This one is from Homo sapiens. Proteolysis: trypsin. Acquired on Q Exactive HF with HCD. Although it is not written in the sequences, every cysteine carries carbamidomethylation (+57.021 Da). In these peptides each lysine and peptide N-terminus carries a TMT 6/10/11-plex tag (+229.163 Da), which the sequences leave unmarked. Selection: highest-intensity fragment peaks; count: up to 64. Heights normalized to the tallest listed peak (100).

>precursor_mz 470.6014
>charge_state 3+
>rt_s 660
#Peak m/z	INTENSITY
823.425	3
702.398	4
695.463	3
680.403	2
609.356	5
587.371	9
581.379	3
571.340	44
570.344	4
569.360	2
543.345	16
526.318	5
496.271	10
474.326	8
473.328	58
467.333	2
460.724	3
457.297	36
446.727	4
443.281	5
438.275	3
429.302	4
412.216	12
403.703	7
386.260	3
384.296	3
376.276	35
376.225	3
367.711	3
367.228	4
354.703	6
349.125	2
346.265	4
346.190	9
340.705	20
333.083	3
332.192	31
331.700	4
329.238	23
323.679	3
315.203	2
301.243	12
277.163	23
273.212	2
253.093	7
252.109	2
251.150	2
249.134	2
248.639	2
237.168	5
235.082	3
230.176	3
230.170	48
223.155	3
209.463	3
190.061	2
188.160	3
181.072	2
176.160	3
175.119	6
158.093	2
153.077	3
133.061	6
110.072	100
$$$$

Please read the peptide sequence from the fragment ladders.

The precursor ion (m/z 470.6014, charge 3+) has a neutral mass of 1408.782 Da.

y ladder from the C-terminus, baseline water + proton = 19.018:
y1 376.276: +357.258 = K(+229.16)
y2 473.328: +97.052 = P
y3 587.371: +114.043 = N
y4 702.398: +115.027 = D
What remains between the final y ion and the whole peptide (MH+)? 707.39 = a gap that this step does not resolve

b series, N-terminal end first, starting from the mass of a proton (1.007):
b1 329.238: +328.231 = V with the terminal +229.16
b2 457.297: +128.059 = Q
b3 571.340: +114.043 = N
b5 823.425: +252.085 = a gap that may be D + H (this step gives no order)
Going from the last b ion to the whole peptide (MH+ minus water): 568.35 = a gap that this step does not resolve

From b 571.340, y 702.398 and the neutral mass: 137.06 = H

Assigned peptide VQNHDNPK, theoretical mass 1408.783 Da.

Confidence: very high, 99%
Matched peaks:
110.072 → H immonium
230.170 → tag ion
237.168 → y2(2+)
252.109 → int. NH
253.093 → int. HD
301.243 → a1
329.238 → b1
346.190 → b4-NH3(2+)
354.703 → b4(2+)
376.276 → y1
403.703 → b5-NH3(2+)
412.216 → b5(2+)
429.302 → a2
457.297 → b2
460.724 → b6-NH3(2+)
473.328 → y2
543.345 → a3
569.360 → y3-H2O
570.344 → y3-NH3
571.340 → b3
587.371 → y3
702.398 → y4
823.425 → b5